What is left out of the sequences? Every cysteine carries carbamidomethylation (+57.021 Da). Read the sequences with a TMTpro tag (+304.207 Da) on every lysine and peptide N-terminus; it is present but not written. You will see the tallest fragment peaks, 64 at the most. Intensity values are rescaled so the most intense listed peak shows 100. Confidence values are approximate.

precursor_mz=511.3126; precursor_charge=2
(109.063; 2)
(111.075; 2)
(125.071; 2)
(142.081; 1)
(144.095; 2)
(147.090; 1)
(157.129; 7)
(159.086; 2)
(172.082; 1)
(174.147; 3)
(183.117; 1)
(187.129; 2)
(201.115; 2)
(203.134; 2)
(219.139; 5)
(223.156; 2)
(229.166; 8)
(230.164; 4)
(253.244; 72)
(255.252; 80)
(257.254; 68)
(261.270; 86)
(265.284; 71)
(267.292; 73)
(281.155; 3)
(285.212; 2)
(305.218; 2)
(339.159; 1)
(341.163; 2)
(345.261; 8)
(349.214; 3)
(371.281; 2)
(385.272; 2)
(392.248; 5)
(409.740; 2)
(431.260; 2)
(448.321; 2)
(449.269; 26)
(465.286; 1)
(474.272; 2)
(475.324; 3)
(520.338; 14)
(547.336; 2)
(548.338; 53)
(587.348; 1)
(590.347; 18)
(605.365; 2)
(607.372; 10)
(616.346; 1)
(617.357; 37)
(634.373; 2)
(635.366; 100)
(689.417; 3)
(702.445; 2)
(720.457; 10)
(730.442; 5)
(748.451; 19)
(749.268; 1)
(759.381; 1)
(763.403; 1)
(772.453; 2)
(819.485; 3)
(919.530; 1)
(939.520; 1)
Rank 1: SGVSLAAL
Chance of being right: 95%
Lower-ranked matches: -
Modifications: only the fixed ones
Formula: C39[13C]7H81N9[15N]2O14
Calculated mass: 1020.6140 Da
Share of listed intensity explained: 33%
Cleavages seen: 6 of 7
Observed mass: 1020.611 Da
Fragment annotation: 392.248 [b1]; 449.269 [b2]; 548.338 [b3]; 635.366 [b4]; 748.451 [b5]; 819.485 [b6]; 431.260 [b2-18]; 617.357 [b4-18]; 730.442 [b5-18]; 520.338 [a3]; 607.372 [a4]; 720.457 [a5]

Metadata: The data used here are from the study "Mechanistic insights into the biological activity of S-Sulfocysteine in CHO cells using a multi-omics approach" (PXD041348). The sample under study is from Cricetulus griseus. Experimental condition: run type: fraction series; strain: CHO-K1 GS; material: cells; extract: tryptic peptides, high pH reversed-phase fraction; fraction: fraction 2. Peptides were generated by digestion with trypsin. Measurements were performed with timsTOF Pro as the instrument.